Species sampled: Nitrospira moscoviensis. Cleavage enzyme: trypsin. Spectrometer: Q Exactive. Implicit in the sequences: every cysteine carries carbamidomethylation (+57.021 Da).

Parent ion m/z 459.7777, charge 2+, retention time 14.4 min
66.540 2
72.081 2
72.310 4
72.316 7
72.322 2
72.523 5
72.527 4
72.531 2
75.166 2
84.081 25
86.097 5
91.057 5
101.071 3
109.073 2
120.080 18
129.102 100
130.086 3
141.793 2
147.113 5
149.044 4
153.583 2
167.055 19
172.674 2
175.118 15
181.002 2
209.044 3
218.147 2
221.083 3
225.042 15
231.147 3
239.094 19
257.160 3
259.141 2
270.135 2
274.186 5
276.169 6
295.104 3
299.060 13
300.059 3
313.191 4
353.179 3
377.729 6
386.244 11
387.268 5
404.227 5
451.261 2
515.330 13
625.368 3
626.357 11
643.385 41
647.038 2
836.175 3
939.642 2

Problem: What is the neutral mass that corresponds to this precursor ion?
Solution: (m/z − 1.00728) × 2 = 917.541 Da.

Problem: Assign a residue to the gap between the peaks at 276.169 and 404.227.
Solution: Subtraction gives 128.058, which matches the residue mass of glutamine (Q) (128.059).

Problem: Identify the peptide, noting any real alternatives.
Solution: FKQQLVR (99%)

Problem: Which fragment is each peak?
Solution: y5 = 643.39; imm. K-NH3 = 84.08; imm. F = 120.08; y1 = 175.12; y4 = 515.33; y6^2 = 386.24; y5-NH3 = 626.36; y6-NH3^2 = 377.73; b2 = 276.17; y3 = 387.27; b3 = 404.23; y2 = 274.19; imm. L/I = 86.10; imm. Q = 101.07; y2-NH3 = 257.16; prec-NH3^2 = 451.26; b2-NH3 = 259.14; imm. V = 72.08

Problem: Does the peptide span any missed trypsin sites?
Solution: 1 in total, after K2.

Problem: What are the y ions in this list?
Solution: y1, y2, y3, y4, y5 and y6.

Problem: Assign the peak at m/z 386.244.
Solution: The peak at m/z 386.244 belongs to y6^2, i.e. the last 6 residues (KQQLVR), charge 2+.

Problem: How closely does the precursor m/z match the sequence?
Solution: The calculated value is m/z 459.7796, and the resulting error is -4.2 ppm.